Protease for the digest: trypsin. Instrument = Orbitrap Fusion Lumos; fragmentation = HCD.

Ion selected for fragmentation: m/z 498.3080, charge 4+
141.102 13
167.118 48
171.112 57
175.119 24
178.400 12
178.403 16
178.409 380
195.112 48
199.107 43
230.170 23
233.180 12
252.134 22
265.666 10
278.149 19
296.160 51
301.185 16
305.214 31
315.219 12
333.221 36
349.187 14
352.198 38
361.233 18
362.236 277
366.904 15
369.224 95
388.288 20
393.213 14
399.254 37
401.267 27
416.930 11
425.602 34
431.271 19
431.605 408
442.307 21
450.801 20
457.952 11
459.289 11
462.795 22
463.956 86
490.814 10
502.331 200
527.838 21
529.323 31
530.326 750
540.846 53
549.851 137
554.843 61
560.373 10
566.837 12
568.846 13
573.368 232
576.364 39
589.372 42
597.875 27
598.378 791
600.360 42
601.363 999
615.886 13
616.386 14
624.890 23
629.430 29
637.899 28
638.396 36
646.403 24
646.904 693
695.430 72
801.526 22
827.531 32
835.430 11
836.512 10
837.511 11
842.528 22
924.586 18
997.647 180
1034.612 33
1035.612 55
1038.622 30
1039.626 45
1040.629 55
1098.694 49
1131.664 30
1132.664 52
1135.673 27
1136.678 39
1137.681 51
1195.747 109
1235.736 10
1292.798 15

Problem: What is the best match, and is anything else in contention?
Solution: (tmtpro)-GPAAPPPTPVK(tmtpro)PPR, 99%

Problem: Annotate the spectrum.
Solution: 167.118 = PP-CO internal | 171.112 = PT-CO internal | 175.119 = y1 | 195.112 = PP internal | 199.107 = PT internal | 278.149 = PPT-H2O internal | 296.160 = PPT internal | 305.214 = tag ion | 333.221 = y6+++ | 352.198 = y3-NH3 | 362.236 = b1 | 366.904 = y7+++ | 369.224 = y3 | 393.213 = PPPT internal | 399.254 = y8+++ | 401.267 = y4++ | 431.605 = y9+++ | 450.801 = y5++ | 459.289 = b2 | 463.956 = y10+++ | 490.814 = y6-NH3++ | 502.331 = a3 | 530.326 = b3 | 540.846 = y7-H2O++ | 549.851 = y7++ | 573.368 = a4 | 589.372 = y8-H2O++ | 598.378 = y8++ | 601.363 = b4 | 629.430 = PVK(tmtpro) internal | 637.899 = y9-H2O++ | 638.396 = y9-NH3++ | 646.904 = y9++ | 695.430 = y10++ | 801.526 = y4 | 827.531 = PTPVK(tmtpro) internal | 924.586 = PPTPVK(tmtpro) internal | 997.647 = y6 | 1098.694 = y7 | 1195.747 = y8 | 1292.798 = y9

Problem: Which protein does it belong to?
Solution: Caveolae-associated protein 3 (CAVIN3, Q969G5), residues 198 to 211.